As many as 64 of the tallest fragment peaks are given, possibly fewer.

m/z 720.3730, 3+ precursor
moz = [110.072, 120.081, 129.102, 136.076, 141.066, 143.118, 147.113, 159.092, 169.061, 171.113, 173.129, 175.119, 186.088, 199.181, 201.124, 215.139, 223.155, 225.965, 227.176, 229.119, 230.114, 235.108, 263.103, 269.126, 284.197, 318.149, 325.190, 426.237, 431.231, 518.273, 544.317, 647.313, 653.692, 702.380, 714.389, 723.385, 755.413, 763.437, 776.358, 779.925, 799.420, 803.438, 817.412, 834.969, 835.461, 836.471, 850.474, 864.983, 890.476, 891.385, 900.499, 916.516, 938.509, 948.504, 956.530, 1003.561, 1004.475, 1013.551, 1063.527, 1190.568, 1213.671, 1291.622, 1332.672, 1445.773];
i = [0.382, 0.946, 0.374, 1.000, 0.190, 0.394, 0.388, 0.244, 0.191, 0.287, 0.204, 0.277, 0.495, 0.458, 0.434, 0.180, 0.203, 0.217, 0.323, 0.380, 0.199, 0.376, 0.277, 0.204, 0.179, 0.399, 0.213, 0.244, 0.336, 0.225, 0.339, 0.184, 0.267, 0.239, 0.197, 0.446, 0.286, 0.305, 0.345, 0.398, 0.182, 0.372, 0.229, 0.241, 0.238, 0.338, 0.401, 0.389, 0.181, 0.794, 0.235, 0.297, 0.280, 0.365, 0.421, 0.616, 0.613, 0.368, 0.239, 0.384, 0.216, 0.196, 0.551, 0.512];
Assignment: GIM[Oxidation]IIPNLTSVLDEEGQWK
Chance of being right: 99%
Not ruled out: n/a
Mods: oxidation on M3; Molecular formula: C96H155N23O31S; Calculated mass: 2158.0980 Da; Share of listed intensity explained: 29%
Fragment assignments: {"y1-H2O": 129.102, "a2": 143.118, "y1": 147.113, "imm W": 159.092, "b2": 171.113, "b3": 318.149, "internal-IPN": 325.190, "internal-PNLT": 426.237, "b4": 431.231, "y4": 518.273, "b5": 544.317, "y5": 647.313, "b7": 755.413, "y6": 776.358, "y7": 891.385, "y8": 1004.475, "y10": 1190.568, "y11": 1291.622}

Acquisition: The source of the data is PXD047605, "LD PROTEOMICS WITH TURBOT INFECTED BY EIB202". The sample under study is from Scophthalmus maximus. Protease for the digest: trypsin. Measured on Q Exactive HF (HCD).